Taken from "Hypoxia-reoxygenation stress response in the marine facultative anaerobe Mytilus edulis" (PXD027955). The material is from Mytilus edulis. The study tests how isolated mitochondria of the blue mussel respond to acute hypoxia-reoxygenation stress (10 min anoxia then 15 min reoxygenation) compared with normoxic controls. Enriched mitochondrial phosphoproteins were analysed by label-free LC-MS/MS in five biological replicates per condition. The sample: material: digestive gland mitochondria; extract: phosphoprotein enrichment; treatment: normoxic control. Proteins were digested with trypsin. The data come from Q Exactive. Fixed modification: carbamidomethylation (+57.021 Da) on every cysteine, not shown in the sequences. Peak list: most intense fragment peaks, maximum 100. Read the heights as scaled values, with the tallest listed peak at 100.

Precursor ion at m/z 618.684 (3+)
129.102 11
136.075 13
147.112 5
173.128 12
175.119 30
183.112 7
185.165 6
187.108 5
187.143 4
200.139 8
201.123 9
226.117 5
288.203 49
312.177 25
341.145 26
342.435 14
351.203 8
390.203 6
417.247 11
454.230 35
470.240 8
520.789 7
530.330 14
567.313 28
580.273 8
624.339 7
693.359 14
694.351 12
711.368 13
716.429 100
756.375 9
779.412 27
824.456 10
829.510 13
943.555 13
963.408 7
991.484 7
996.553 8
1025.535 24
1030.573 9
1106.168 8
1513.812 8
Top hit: LPQDIGSLSNLVSLELR (98%)
PTMs: none
Molecular formula: C81H140N22O27
Backbone bonds with an ion: 12 of 16
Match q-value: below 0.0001
Stretches of unproven order: L1-D4, V12-S13
Assigned peaks: 173.128 is int SL-CO | 175.119 is y(1) | 183.112 is int SL-H2O | 187.108 is int VS | 201.123 is int SL | 226.117 is int PQ | 288.203 is y(2) | 341.145 is int PQD | 417.247 is y(3) | 454.230 is b(4) | 530.330 is y(4) | 567.313 is b(5) | 624.339 is b(6) | 693.359 is b(7)-H2O | 694.351 is b(7)-NH3 | 711.368 is b(7) | 716.429 is y(6) | 824.456 is b(8) | 829.510 is y(7) | 943.555 is y(8) | 1025.535 is b(10)